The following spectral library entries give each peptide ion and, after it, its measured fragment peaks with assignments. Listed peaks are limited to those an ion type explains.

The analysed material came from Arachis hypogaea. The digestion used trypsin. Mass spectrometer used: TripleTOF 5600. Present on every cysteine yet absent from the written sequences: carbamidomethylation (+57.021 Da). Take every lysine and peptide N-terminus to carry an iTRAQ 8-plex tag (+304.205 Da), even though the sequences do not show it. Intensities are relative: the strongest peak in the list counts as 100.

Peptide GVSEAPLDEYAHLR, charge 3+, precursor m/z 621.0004
110.073	63 [immonium H]
136.076	79 [immonium Y]
175.119	72 [y1]
326.172	47 [int. PLD]
362.239	100 [b1]
433.306	33 [a2]
461.294	72 [b2]
496.300	35 [y4]
530.318	41 [b3-H2O]
548.338	41 [b3]
677.381	82 [b4]
788.404	36 [y6]
903.424	39 [y7]
Assignment confidence: near certain, 99%

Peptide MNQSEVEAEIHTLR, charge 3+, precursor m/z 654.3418
102.055	24 [immonium E]
110.071	69 [immonium H]
175.120	47 [y1]
305.211	61 [tag ion]
389.258	23 [y3]
436.254	100 [b1]
550.298	46 [b2]
678.362	29 [b3]
866.443	21 [a5]
894.422	42 [b5]
950.515	26 [y8-H2O]
968.520	29 [y8]
Assignment confidence: near certain, 99%